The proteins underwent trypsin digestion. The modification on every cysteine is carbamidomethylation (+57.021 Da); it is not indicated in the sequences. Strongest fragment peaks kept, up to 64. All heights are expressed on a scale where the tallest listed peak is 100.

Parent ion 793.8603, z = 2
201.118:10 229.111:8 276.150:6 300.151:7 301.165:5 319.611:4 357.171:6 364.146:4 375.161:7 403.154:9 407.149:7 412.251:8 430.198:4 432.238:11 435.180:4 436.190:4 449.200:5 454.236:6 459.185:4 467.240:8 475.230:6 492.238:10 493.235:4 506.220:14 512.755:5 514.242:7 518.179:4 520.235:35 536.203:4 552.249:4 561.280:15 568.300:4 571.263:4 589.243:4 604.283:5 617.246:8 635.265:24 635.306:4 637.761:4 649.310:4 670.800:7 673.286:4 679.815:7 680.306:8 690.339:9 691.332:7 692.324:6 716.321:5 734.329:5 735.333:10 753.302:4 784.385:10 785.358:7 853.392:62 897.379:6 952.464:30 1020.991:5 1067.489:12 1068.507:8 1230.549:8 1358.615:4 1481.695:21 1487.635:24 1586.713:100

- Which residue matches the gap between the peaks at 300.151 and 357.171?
  Subtraction gives 57.020, which matches the residue mass of glycine (G) (57.021).

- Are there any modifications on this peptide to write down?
  No modification to report.

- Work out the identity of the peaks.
  276.15 y2
432.24 y4
561.28 y5
690.34 y6
853.39 y7
952.46 y8
1067.49 y9
1230.55 y10
1358.62 y12
679.82 y12²⁺
1487.64 y13
300.15 b3
357.17 b4
520.24 b5
635.27 b6
734.33 b7
897.38 b8
670.80 y12-H2O²⁺
735.33 y13-H2O²⁺
617.25 b6-H2O
716.32 b7-H2O
201.12 a2
492.24 a5
785.36 precursor-NH3²⁺
1586.71 precursor

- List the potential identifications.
  VEAGYDVYEEGVEK (0.99)

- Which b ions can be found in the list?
  b3, b4, b5, b6, b7 and b8.

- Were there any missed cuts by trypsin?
  Zero missed sites.

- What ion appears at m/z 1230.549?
  m/z 1230.549 is y10: the last 10 residues (YDVYEEGVEK), charge 1+.